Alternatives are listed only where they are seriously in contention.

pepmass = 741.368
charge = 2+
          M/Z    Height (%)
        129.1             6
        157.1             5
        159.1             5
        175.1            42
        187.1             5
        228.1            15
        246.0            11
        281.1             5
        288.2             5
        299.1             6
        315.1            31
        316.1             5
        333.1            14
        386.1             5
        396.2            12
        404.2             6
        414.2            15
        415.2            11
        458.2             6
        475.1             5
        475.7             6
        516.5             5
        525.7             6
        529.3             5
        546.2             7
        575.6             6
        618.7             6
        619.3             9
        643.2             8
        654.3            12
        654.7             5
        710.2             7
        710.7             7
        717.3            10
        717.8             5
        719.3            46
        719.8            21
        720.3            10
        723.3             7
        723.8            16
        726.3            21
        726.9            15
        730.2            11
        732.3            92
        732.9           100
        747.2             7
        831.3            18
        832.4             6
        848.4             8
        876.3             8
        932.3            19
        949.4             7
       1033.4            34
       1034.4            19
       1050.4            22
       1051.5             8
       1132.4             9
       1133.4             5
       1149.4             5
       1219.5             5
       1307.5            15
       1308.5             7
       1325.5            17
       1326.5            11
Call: SSASVTTTSNASGRR 0.99
Mods: none; Elemental formula: C56H100N22O25; Monoisotopic mass: 1480.7230 Da; Intensity explained: 55%; Protein match: Keratin, type I cytoskeletal 13 (KRT13, P13646); Species: Homo sapiens; Termini: one end was not made by the enzyme; Order not shown by the fragments: S1-A3, S9-N10, S12-R15
Fragment assignments:
175.1: y1+ or b2+
228.1: b3-H2O+
246.0: b3+
315.1: b4-H2O+
333.1: b4+
404.2: a5+
414.2: b5-H2O+
458.2: y4-NH3+
475.1: y4+
525.7: y10++
529.3: y5-NH3+
546.2: y5+
619.3: y12++
643.2: y6-NH3+
654.3: y13++ or b14++
717.3: b8-H2O+
730.2: y7-NH3+
732.3: precursor-H2O++
747.2: y7+
831.3: y8-NH3+
832.4: y8-NH3+ isotope
848.4: y8+
932.3: y9-NH3+
949.4: y9+
1033.4: y10-NH3+
1034.4: y10-NH3+ isotope
1050.4: y10+
1051.5: y10+ isotope
1132.4: y11-NH3+
1149.4: y11+
1219.5: y12-NH3+
1307.5: y13+ or b14+

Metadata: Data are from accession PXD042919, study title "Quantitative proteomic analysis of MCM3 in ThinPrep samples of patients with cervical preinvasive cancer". The sample is from Homo sapiens. Pilot clinical proteomics study testing whether proteins measured in residual ThinPrep cervical cytology samples (notably MCM3 and EVPL) can discriminate women with no lesion (NILM), ASC-US and low-grade lesion or worse (≥LSIL). These runs are the label-free DDA shotgun analyses of individual patient ThinPrep samples, measured in monthly batches on two Orbitrap instruments; targeted PRM was used for quantification. The sample: material: cervical cytology cells (ThinPrep liquid-based sample); method: Orbitrap Fusion Lumos, DDA. Proteins were subjected to digestion with trypsin. Fragments were measured at unit resolution, so match them within 0.5 m/z.